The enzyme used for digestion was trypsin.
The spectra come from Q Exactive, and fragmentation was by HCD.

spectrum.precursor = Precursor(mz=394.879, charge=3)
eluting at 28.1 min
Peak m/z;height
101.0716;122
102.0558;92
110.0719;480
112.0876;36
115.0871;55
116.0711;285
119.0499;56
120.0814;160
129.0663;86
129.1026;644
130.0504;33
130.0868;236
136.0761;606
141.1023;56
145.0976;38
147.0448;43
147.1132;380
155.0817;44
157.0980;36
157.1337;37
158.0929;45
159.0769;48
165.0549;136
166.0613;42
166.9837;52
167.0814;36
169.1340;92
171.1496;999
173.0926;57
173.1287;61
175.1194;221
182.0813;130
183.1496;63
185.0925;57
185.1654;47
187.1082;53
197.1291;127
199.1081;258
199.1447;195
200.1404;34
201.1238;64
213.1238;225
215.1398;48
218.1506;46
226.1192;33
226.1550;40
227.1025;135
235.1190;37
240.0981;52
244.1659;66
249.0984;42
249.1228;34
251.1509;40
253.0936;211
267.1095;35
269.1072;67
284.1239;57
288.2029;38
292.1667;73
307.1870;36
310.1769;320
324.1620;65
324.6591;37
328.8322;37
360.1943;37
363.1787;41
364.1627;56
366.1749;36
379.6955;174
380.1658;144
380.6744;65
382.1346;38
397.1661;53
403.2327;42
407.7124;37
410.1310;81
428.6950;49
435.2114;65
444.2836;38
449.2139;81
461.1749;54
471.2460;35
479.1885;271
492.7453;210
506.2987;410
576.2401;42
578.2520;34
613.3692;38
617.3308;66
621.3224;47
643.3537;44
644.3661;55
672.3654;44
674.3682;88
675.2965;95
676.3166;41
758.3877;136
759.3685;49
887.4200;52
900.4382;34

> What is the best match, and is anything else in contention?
{"VVPEHDPVYK": 0.99}

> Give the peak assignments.
a2 = 171.1496 | y1-H2O = 129.1026 | Imm-Y = 136.0761 | Imm-H = 110.0719 | y4 = 506.2987 | y1 = 147.1132 | y2 = 310.1769 | int(PEHD) = 479.1885 | y1-NH3 = 130.0868 | y8++ = 492.7453 | b2 = 199.1447 | y6++ = 379.6955 | y6 = 758.3877 | Imm-E = 102.0558 | int(HDPV) = 449.2139 | y2-H2O = 292.1667 | y7-H2O++ = 435.2114 | int(PEH) = 364.1627 | y7 = 887.4200 | y5 = 621.3224 | int(PEHDP) = 576.2401 | int(EHD) = 382.1346 | y8+++ = 328.8322 | int(PVY) = 360.1943